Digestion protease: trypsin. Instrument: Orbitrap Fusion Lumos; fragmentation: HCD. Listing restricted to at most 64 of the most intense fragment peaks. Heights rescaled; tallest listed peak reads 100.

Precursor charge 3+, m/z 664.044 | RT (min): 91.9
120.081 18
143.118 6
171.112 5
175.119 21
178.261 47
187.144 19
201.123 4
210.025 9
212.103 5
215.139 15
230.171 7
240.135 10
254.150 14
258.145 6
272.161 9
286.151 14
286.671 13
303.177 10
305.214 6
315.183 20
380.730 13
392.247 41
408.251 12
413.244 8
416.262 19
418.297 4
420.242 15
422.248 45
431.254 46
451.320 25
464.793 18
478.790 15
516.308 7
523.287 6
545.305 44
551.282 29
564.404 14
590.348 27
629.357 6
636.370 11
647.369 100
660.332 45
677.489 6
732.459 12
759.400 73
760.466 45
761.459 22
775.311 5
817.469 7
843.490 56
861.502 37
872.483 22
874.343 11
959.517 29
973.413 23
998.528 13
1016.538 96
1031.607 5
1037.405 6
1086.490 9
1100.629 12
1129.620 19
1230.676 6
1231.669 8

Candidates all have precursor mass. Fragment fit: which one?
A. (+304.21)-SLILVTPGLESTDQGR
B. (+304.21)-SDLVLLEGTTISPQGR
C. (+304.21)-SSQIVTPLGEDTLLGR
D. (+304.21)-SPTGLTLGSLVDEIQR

D - (+304.21)-SPTGLTLGSLVDEIQR. A count of matched b and y ions gives 2 for A, 2 for B, 2 for C and 16 for D.

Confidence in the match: firm, 99%
Explained peaks: 143.12 is internal GL-28 | 171.11 is internal GL | 175.12 is y1 | 187.14 is internal LT-28 | 201.12 is internal SL | 215.14 is internal LT | 240.14 is internal LGS-18 | 254.15 is internal TGL-18 | 258.15 is internal LGS | 272.16 is internal TGL | 286.15 is y2-17 | 303.18 is y2 | 305.21 is intact tag | 392.25 is b1 | 416.26 is y3 | 545.31 is y4 | 590.35 is b3 | 629.36 is b4-18 | 647.37 is b4 | 660.33 is y5 | 759.40 is y6 | 843.49 is b6-18 | 861.50 is b6 | 872.48 is y7 | 959.52 is y8 | 998.53 is y9-18 | 1016.54 is y9 | 1031.61 is b8 | 1100.63 is b9-18 | 1129.62 is y10 | 1230.68 is y11 | 1231.67 is y11 isotope